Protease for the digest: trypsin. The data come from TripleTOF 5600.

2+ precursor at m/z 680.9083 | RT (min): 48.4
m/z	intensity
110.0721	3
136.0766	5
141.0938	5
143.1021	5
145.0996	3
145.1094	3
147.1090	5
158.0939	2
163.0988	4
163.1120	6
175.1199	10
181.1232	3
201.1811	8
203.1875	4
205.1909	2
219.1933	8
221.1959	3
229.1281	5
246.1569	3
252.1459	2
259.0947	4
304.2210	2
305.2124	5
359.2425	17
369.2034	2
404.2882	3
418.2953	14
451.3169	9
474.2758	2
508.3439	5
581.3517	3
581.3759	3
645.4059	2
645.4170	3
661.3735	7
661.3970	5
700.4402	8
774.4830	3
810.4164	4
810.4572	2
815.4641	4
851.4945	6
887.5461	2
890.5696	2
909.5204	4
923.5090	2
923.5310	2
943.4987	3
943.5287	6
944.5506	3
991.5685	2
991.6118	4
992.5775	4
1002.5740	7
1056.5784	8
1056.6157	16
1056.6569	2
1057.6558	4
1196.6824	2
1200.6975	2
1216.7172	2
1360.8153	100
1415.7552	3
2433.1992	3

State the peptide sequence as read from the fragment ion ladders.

Neutral precursor mass: 1359.802 Da, from m/z 680.9083 at charge 2+.

Stepping through the y ions from the C-terminus, beginning from water plus a proton (19.018):
y1 175.1199: +156.1021 = R
y2 246.1569: +71.0370 = A
y3 359.2425: +113.0856 = L/I
y4 474.2758: +115.0333 = D
y6 700.4402: +226.1644 = tentatively L/I + L/I
y7 815.4641: +115.0239 = D
y8 943.5287: +128.0646 = Q
Spacing between the final y ion and MH+: 417.28 = L/I with the terminal +304.21

The b series goes from the N-terminus, and its starting value is a proton (1.007):
b1 418.2953: +417.2880 = L/I with the terminal +304.21
b3 661.3735: +243.0782 = a gap that could be D + Q, or E + N
b5 887.5461: +226.1726 = tentatively L/I + L/I
b6 1002.5740: +115.0279 = D
Difference between MH+ less water and the last b ion: 340.22 = a gap, not read here

Reading, N- to C-terminus: (itraq8)-LQD<226.1726>DLAR (unresolved stretches are given as masses). L is written for L/I.

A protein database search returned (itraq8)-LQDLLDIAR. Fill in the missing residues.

226.1726 = LL (calculated 226.168)
Total: 1359.803 Da calculated, 1359.802 Da from the precursor.

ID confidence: near certain
Peak annotations:
m/z 158.0939: y1-NH3
m/z 175.1199: y1
m/z 229.1281: y2-NH3
m/z 246.1569: y2
m/z 305.2124: cleaved tag
m/z 359.2425: y3
m/z 418.2953: b1
m/z 474.2758: y4
m/z 661.3735: b3
m/z 700.4402: y6
m/z 815.4641: y7
m/z 887.5461: b5
m/z 943.5287: y8
m/z 1002.5740: b6
m/z 1360.8153: precursor